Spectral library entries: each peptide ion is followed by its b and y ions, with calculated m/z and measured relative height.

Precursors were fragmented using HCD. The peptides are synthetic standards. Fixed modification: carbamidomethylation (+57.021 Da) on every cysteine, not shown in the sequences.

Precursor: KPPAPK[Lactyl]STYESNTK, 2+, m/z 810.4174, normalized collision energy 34
(147.113 113) (y1)
(226.155 152) (b2)
(248.160 132) (y2)
(362.203 40) (y3)
(394.245 94) (b4)
(449.235 160) (y4)
(578.278 38) (y5)
(613.799 250) (y10(2+))
(649.317 60) (y11(2+))
(697.844 69) (y12(2+))
(737.365 89) (b13(2+))
(741.341 21) (y6)
(746.370 1000) (y13(2+))
(842.389 21) (y7)
(879.493 24) (b8)
(929.421 85) (y8)
(1042.557 32) (b9)
(1129.537 62) (y9)
(1171.599 77) (b10)
(1226.590 408) (y10)
(1258.631 55) (b11)
(1297.627 131) (y11)
(1372.674 64) (b12)
(1394.680 484) (y12)
(1473.722 33) (b13)
(1491.733 45) (y13)

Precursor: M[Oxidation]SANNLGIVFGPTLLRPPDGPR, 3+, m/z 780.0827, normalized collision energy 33
(175.119 90) (y1)
(235.075 228) (b2)
(272.172 12) (y2)
(306.112 115) (b3)
(329.193 883) (y3)
(420.155 56) (b4)
(454.259 30) (y8(2+))
(534.198 44) (b5)
(609.851 35) (y11(2+))
(638.326 41) (y6)
(638.362 110) (y12(2+))
(647.282 57) (b6)
(704.303 12) (b7)
(711.896 259) (y13(2+))
(761.430 426) (y14(2+))
(817.972 170) (y15(2+))
(846.483 1000) (y16(2+))
(903.025 286) (y17(2+))
(960.047 200) (y18(2+))
(1017.068 272) (y19(2+))
(1052.587 109) (y20(2+))
(1096.103 63) (y21(2+))
(1275.717 17) (y12)
(1422.785 11) (y13)

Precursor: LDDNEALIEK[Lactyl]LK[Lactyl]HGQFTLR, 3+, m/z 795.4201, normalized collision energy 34
(175.119 830) (y1)
(229.118 318) (b2)
(288.203 173) (y2)
(344.145 226) (b3)
(429.733 288) (y7(2+))
(686.391 261) (y10(2+))
(721.399 931) (y6)
(750.912 312) (y11(2+))
(807.454 305) (y12(2+))
(858.458 1000) (y7)
(863.996 693) (y13(2+))
(899.515 541) (y14(2+))
(964.036 241) (y15(2+))
(1058.574 679) (y8)
(1078.571 340) (y17(2+))
(1136.084 269) (y18(2+))
(1171.658 541) (y9)
(1371.774 325) (y10)
(1500.817 357) (y11)

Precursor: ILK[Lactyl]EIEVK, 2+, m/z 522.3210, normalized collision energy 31
(147.113 474) (y1)
(227.175 366) (b2)
(246.181 424) (y2)
(309.179 42) (y5(2+))
(335.213 7) (b5(2+))
(375.224 159) (y3)
(409.237 170) (y6(2+))
(427.292 169) (b3)
(465.779 322) (y7(2+))
(488.308 213) (y4)
(556.334 92) (b4)
(617.350 405) (y5)
(669.418 27) (b5)
(817.467 1000) (y6)
(897.529 4) (b7)
(930.551 485) (y7)

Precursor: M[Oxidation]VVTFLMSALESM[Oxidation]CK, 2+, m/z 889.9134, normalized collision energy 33
(147.113 285) (y1)
(247.111 960) (b2)
(346.180 1000) (b3)
(447.227 172) (b4)

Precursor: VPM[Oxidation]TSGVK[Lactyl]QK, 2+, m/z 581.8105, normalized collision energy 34
(147.113 50) (y1)
(197.128 62) (b2)
(275.171 55) (y2)
(344.164 16) (b3)
(445.212 26) (b4)
(475.287 113) (y3)
(483.750 20) (y8(2+))
(532.276 1000) (y9(2+))
(574.356 13) (y4)
(589.265 35) (b6)
(631.377 96) (y5)
(688.333 15) (b7)
(718.409 177) (y6)
(819.457 395) (y7)
(966.492 182) (y8)
(1063.545 44) (y9)

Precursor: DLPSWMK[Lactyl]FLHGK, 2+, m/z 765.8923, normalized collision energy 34
(147.113 170) (y1)
(204.134 534) (y2)
(229.118 265) (b2)
(326.171 72) (b3)
(341.193 1000) (y3)
(413.203 74) (b4)
(454.277 326) (y4)
(466.755 53) (y7(2+))
(539.257 153) (b8(2+))
(559.794 225) (y8(2+))
(601.346 594) (y5)
(603.310 150) (y9(2+))
(651.837 927) (y10(2+))
(801.462 805) (y6)
(932.502 945) (y7)
(1077.507 58) (b8)
(1118.582 794) (y8)
(1205.614 975) (y9)
(1302.666 623) (y10)

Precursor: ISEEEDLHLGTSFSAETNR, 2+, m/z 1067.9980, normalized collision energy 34
(175.119 1000) (y1)
(201.123 89) (b2)
(330.166 110) (b3)
(390.210 280) (y3)
(519.252 89) (y4)
(703.278 151) (b6)
(911.422 126) (y8)
(953.421 292) (b8)
(1012.469 158) (y9)
(1069.491 677) (y10)
(1182.575 434) (y11)
(1319.634 255) (y12)
(1432.718 97) (y13)

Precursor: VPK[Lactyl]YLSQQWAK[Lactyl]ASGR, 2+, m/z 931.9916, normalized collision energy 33
(175.119 135) (y1)
(197.128 99) (b2)
(232.140 76) (y2)
(319.172 181) (y3)
(390.210 271) (y4)
(397.245 625) (b3)
(560.308 208) (b4)
(590.326 233) (y5)
(661.363 280) (y6)
(673.392 77) (b5)
(847.442 333) (y7)
(882.457 215) (y14(2+))
(975.501 346) (y8)
(1016.541 31) (b8)
(1103.559 280) (y9)
(1190.591 1000) (y10)
(1303.675 698) (y11)
(1466.739 779) (y12)
(1666.855 232) (y13)

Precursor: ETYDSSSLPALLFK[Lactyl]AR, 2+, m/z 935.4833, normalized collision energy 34
(175.119 148) (y1)
(231.098 48) (b2)
(246.156 28) (y2)
(446.272 27) (y3)
(509.188 22) (b4)
(593.341 68) (y4)
(706.425 75) (y5)
(819.509 44) (y6)
(820.438 22) (y14(2+))
(890.546 38) (y7)
(987.599 1000) (y8)
(1100.683 125) (y9)
(1187.715 101) (y10)
(1274.747 112) (y11)
(1277.626 89) (b12)
(1361.779 87) (y12)
(1476.806 97) (y13)
(1639.869 25) (y14)